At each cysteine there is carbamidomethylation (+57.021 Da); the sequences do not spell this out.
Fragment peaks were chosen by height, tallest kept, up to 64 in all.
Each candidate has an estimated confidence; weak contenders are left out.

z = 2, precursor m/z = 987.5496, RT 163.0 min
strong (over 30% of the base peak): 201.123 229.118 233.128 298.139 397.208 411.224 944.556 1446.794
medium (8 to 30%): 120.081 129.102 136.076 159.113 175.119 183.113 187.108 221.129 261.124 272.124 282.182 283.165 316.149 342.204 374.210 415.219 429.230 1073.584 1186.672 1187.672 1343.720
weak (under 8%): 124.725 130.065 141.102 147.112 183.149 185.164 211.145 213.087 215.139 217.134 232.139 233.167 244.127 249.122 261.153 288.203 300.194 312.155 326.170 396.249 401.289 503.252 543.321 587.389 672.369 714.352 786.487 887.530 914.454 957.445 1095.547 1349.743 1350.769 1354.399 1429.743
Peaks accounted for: [(136.076, "imm. Y"), (159.113, "SV-CO internal"), (175.119, "y1"), (187.108, "SV internal"), (201.123, "a2"), (229.118, "b2"), (233.128, "PY-CO internal"), (261.124, "PY internal"), (282.182, "ISV-H2O internal"), (288.203, "y2"), (298.139, "DIS-H2O internal"), (300.194, "ISV internal"), (316.149, "DIS internal"), (342.204, "b3"), (374.210, "PYL internal"), (401.289, "y3"), (411.224, "b4-H2O"), (415.219, "DISV internal"), (429.230, "b4"), (503.252, "PYLE internal"), (587.389, "y5"), (786.487, "y7"), (887.530, "y8"), (944.556, "y9"), (1073.584, "y10"), (1186.672, "y11"), (1187.672, "y11 isotope"), (1349.743, "y12"), (1429.743, "y13-NH3"), (1446.794, "y13")]
Call: IDISVPYLEGTAQSVLLR
Probability correct: 99%
Competing matches: none
Formula: C89H148N22O28; Theoretical neutral mass: 1973.0833 Da; Mass error: +0.7 ppm; Intensity explained: 70%; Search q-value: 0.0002; Source protein: RNA polymerase-associated protein RapA (rapA, B4F2H6); Location: 605-622; Taxon: Proteus mirabilis; Neutral mass: 1973.085 Da

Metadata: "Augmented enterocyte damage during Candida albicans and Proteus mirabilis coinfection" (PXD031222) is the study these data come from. Species in the dataset: Candida albicans and Proteus mirabilis HI4320. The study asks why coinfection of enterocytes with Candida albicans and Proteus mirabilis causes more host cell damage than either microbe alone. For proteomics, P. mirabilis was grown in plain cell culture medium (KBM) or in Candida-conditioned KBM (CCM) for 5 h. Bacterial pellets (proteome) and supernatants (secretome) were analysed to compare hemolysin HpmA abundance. Proteins were subjected to digestion with trypsin. Instrument of acquisition: Q Exactive HF.